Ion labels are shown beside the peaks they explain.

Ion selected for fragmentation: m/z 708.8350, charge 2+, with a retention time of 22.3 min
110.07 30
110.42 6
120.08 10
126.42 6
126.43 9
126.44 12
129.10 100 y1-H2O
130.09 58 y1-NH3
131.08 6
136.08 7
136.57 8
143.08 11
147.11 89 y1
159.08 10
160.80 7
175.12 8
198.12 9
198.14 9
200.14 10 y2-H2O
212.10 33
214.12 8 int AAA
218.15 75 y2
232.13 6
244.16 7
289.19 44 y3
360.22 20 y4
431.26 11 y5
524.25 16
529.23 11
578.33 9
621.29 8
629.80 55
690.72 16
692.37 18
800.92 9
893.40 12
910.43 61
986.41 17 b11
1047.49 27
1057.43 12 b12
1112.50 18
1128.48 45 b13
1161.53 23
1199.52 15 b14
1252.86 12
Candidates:
1) (pyro)-QTESETGAGAAAAAAK [probable]
Mods: cyclisation to pyroglutamate on the N-terminus; Elemental formula: C57H93N17O25; Mass error: +1.8 ppm; Explained intensity: 51%; Bonds covered: 5 of 15; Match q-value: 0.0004; Protein: Uncharacterized protein (SMACR_04907, A0A8S8ZN33); Protein positions: 493-508; Protein's organism: Sordaria macrospora; Order not shown by the fragments: Q1-A11

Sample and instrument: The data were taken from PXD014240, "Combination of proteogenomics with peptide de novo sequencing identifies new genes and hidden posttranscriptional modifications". The sample is from Sordaria macrospora. Recorded for this sample: strain: R19027 (wild type); genotype: wild type; genome: PRJNA391581; material: mycelium; time: 7 days; medium: BMM liquid medium; method: trypsin digestion, pH 8. enzyme=trypsin.